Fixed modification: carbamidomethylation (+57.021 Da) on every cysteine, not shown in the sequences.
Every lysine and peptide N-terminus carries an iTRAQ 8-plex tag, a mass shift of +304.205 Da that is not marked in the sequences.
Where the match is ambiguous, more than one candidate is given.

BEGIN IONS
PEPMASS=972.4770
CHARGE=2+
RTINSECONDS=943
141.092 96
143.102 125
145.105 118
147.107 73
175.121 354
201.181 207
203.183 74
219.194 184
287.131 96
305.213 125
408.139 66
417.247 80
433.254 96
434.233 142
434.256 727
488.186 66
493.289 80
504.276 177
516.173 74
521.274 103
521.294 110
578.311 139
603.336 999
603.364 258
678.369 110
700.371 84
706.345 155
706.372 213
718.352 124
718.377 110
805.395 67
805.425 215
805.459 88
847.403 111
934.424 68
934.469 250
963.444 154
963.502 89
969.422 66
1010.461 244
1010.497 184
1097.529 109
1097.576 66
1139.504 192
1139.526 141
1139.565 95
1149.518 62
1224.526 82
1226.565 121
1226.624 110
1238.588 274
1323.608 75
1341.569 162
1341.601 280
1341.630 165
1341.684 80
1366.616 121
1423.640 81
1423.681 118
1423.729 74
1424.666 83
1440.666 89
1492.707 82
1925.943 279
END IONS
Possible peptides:
- ESGQVEYEDVSLER [0.99]
Modified residues: only the fixed ones | Elemental formula: C75[13C]7H130N21[15N]O32 | Theoretical neutral mass: 1942.9427 Da | Matched intensity: 58% | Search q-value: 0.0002 | Neutral mass: 1942.939 Da
Marked peaks: 175.121: y1 | 287.131: y2-NH3 | 305.213: tag ion | 408.139: internal YED | 417.247: y3 | 434.256: b1 | 493.289: a2 | 504.276: y4 | 521.294: b2 | 578.311: b3 | 603.336: y5 | 678.369: a4 | 700.371: y6-H2O | 706.372: b4 | 718.377: y6 | 805.425: b5 | 847.403: y7 | 934.469: b6 | 1010.461: y8 | 1097.529: b7 | 1139.526: y9 | 1226.565: b8 | 1238.588: y10 | 1323.608: b9-H2O | 1341.601: b9 | 1423.640: b10-NH3 | 1423.681: y12 | 1440.666: b10 | 1492.707: y13-H2O

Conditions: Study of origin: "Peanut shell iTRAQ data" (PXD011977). Taxon: Arachis hypogaea. The sample: run type: fraction series; material: shell; extract: high-pH reversed-phase peptide fraction; itraq channels: mixed treatment conditions. Proteins were subjected to digestion with trypsin. These spectra were measured on TripleTOF 5600.